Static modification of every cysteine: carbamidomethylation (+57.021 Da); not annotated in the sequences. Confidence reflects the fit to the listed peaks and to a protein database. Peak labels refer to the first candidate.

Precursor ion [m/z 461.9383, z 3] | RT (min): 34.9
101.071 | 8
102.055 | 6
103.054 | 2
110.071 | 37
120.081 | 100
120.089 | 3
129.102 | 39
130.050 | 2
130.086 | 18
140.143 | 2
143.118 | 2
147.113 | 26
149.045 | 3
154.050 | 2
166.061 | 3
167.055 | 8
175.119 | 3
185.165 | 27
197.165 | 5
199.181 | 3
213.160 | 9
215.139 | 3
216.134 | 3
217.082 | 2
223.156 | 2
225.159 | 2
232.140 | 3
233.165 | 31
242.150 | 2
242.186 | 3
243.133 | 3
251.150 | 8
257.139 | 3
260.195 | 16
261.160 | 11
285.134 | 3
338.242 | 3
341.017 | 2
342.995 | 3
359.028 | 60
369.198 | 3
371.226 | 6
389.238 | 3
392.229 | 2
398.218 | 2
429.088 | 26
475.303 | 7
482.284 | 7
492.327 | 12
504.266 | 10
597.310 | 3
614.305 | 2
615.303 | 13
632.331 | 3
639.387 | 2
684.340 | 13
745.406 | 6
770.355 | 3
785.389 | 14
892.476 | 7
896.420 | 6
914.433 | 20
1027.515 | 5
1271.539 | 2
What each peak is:
mz,ion
147.113,y1
260.195,y2
389.238,y3
504.266,y4
632.331,y5
745.406,y6
892.476,y7
242.186,b2
492.327,b4
639.387,b5
129.102,y1-18
130.086,y1-17
371.226,y3-18
614.305,y5-18
615.303,y5-17
225.159,b2-17
338.242,b3-17
475.303,b4-17
215.139,int. EL-28
223.156,int. IH-28
233.165,int. FL-28
242.150,int. LQ
243.133,int. EL
251.150,int. IH
257.139,int. HF-28
261.160,int. FL
285.134,int. HF
398.218,int. IHF
101.071,Imm-Q
102.055,Imm-E
110.071,Imm-H
120.081,Imm-F
Sequences that fit:
1. KLIHFLQDELK (high, 99%)
Mods: none
Molecular formula: C65H106N16O17
Calculated monoisotopic mass: 1382.7922 Da
Precursor error: +0.6 ppm
Share of listed intensity explained: 61%
Bond coverage: 8 of 10
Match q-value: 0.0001
Observed mass: 1382.793 Da
Stretches of unproven order: K1-L2, I3-H4
Further peaks fit a co-eluting peptide: IVFLETSDIHGR, charge 3, m/z 462.92; its peaks: y1 175.119, b2 213.160, y2 232.140, y3 369.198, y4 482.284, y5 597.310, y6 684.340, y7 785.389, y8 914.433, y9 1027.515

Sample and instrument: The protease used was trypsin.